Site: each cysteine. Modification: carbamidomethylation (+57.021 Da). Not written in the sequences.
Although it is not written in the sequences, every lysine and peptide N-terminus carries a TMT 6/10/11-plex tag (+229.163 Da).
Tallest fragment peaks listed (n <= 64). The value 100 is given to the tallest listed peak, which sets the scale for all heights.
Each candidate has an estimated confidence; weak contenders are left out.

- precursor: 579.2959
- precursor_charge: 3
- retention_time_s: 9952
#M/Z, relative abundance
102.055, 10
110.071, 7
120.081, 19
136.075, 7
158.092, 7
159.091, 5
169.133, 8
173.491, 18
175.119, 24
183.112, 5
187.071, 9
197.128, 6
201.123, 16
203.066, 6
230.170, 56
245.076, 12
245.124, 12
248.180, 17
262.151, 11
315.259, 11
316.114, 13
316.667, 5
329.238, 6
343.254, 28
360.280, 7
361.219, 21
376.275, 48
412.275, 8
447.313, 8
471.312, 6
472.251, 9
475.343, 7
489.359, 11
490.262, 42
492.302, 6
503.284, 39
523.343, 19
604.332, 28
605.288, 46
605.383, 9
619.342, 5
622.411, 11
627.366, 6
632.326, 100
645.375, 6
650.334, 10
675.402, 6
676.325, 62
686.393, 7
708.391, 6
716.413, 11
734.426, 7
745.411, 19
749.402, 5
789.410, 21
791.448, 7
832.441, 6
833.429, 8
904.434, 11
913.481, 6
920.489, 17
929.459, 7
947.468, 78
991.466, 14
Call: ICELSDLADEVSR
Posterior probability: 0.99
Mods: only the fixed ones
Elemental formula: C69[13C]4H123N18[15N]O27S
Calculated monoisotopic mass: 1734.8661 Da
Precursor error: -0.1 ppm
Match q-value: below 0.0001
Order taken from the database: none
Identified fragments:
imm(E) 102.055
y1-NH3 158.092
y1 175.119
internal-LS-H2O 183.112
internal-AD 187.071
internal-LS 201.123
internal-SD 203.066
intact tag 230.170
internal-DE 245.076
y2-NH3 245.124
y2 262.151
a1 315.259
internal-ADE 316.114
b1 343.254
y3 361.219
y4-H2O 472.251
y4 490.262
b2 503.284
a3 604.332
y5 605.288
b3 632.326
y6 676.325
b4 745.411
y7 789.410
b5 832.441
y8 904.434
b6-H2O 929.459
b6 947.468
y9 991.466

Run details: Sample source (organism): Sus scrofa domesticus. Sample conditions: strain: Large White; material: myocardial tissue. Protein cleavage by trypsin. Fragmentation was carried out by HCD, with Orbitrap Fusion as the instrument.